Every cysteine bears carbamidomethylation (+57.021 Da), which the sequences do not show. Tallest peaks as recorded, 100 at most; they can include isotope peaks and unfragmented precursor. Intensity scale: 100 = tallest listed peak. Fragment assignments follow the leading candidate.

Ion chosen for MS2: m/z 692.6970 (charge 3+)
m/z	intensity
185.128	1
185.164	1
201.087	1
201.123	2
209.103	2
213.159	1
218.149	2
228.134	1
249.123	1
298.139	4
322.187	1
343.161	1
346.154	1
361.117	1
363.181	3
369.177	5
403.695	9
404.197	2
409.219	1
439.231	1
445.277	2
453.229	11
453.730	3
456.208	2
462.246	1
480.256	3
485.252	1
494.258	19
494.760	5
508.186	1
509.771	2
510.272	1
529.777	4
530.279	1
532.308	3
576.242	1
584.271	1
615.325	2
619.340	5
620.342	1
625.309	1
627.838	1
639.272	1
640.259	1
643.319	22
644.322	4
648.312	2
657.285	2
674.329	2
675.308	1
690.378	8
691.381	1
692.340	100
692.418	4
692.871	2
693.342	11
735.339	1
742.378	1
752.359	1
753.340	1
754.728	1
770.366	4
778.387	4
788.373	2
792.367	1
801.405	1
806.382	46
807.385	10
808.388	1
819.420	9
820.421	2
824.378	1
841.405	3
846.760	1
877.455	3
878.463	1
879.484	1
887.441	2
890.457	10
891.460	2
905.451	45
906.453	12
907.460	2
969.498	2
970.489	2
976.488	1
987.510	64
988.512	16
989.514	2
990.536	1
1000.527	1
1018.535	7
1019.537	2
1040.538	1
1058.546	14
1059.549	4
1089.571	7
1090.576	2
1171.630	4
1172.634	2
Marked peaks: 185.128 -> int AL, 185.164 -> int VI-CO, 201.087 -> int AE, 201.123 -> y2-NH3+, 209.103 -> b2+, 213.159 -> int VI, 218.149 -> y2+, 228.134 -> int NL, 298.139 -> int PAE, 322.187 -> b3+, 369.177 -> int APAE, 403.695 -> b7++, 404.197 -> b7++ isotope, 409.219 -> b4+, 445.277 -> y4+, 453.229 -> b8++, 453.730 -> b8++ isotope, 456.208 -> int PAEAS, 462.246 -> b5-H2O+, 480.256 -> b5+, 485.252 -> y10-H2O++, 494.258 -> y10++, 494.760 -> y10++ isotope, 509.771 -> b9++, 510.272 -> b9++ isotope, 529.777 -> y11++, 530.279 -> y11++ isotope, 532.308 -> y5+, 615.325 -> a6+, 619.340 -> y6+, 620.342 -> y6+ isotope, 625.309 -> b6-H2O+, 643.319 -> b6+, 644.322 -> b6+ isotope, 690.378 -> y7+, 691.381 -> y7+ isotope, 778.387 -> a7+, 788.373 -> b7-H2O+, 801.405 -> y8-H2O+, 806.382 -> b7+, 807.385 -> b7+ isotope, 808.388 -> b7+ 2nd isotope, 819.420 -> y8+, 820.421 -> y8+ isotope, 877.455 -> a8+, 878.463 -> a8+ isotope, 887.441 -> b8-H2O+, 890.457 -> y9+, 891.460 -> y9+ isotope, 905.451 -> b8+, 906.453 -> b8+ isotope, 907.460 -> b8+ 2nd isotope, 969.498 -> y10-H2O+, 970.489 -> y10-NH3+, 987.510 -> y10+, 988.512 -> y10+ isotope, 989.514 -> y10+ 2nd isotope, 990.536 -> a9+, 1000.527 -> b9-H2O+, 1018.535 -> b9+, 1019.537 -> b9+ isotope, 1040.538 -> y11-H2O+, 1058.546 -> y11+, 1059.549 -> y11+ isotope, 1089.571 -> b10+, 1090.576 -> b10+ isotope, 1171.630 -> y12+, 1172.634 -> y12+ isotope
Sequence: HALSAYYVIAPAEASSNLAK
Confidence: 99%
PTMs: none
Calculated monoisotopic mass: 2075.0688 Da
Share of listed intensity explained: 73%
From protein: Glutamyl-tRNA(Gln) amidotransferase subunit A, mitochondrial (CTHT_0013200, G0S1D4)
Residues whose order the peaks leave open: H1-A2, N17-L18, A19-K20

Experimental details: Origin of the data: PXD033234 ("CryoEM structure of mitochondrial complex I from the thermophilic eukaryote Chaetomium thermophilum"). In terms of species, the sample is from Thermochaetoides thermophila. Experimental condition: material: purified mitochondrial complex I. Proteins were cut into peptides with trypsin. MS/MS on Orbitrap Fusion Lumos, fragmentation by HCD.